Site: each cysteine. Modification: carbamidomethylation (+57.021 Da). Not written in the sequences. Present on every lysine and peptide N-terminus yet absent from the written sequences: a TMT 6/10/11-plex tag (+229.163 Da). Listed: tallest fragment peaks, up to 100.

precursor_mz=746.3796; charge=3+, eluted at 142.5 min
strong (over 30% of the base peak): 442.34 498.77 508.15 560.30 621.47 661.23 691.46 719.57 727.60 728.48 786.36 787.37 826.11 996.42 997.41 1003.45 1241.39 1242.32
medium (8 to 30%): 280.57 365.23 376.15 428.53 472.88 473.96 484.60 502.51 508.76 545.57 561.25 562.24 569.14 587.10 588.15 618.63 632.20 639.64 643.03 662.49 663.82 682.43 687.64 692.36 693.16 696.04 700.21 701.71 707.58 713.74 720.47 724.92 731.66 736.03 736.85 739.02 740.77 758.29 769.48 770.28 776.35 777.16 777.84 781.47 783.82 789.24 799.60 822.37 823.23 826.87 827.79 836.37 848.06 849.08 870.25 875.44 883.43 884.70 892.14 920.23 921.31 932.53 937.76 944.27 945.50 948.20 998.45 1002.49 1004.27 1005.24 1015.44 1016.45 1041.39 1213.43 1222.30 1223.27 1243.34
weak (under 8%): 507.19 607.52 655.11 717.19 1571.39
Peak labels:
mz,ion
498.77,b8 2+
508.15,y9 2+
569.14,y5-H2O
587.10,y5
588.15,y5 M+1
621.47,y11 2+
632.20,b4
696.04,b12 2+
700.21,y6
769.48,b13 2+
826.11,b14 2+ or b6
883.43,b7
996.42,b8
997.41,b8 M+1
1015.44,y9
1222.30,b10
1241.39,y11
Rank 1: ANCGPPGLPEPAFLPDAER 90%
PTMs: only the fixed ones
Matched intensity: 24%
Bonds covered: 7 of 18
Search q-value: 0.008
Observed mass: 2236.117 Da
Residues whose order the peaks leave open: A1-G4, P5-G7, P9-E10, P11-A12, P15-R19

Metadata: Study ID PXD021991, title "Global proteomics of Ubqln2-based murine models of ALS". Species listed for the study: Homo sapiens and Mus musculus. Conditions of this sample: material: hippocampus; tmt channels: Ubqln2 knockout and wild type littermates mixed; method: TMT10-plex SPS-MS3, Orbitrap Fusion; fraction: 12. The peptides come from proteins digested with trypsin. Peptides were fragmented with CID. MS2 resolution: low (0.5 m/z tolerance).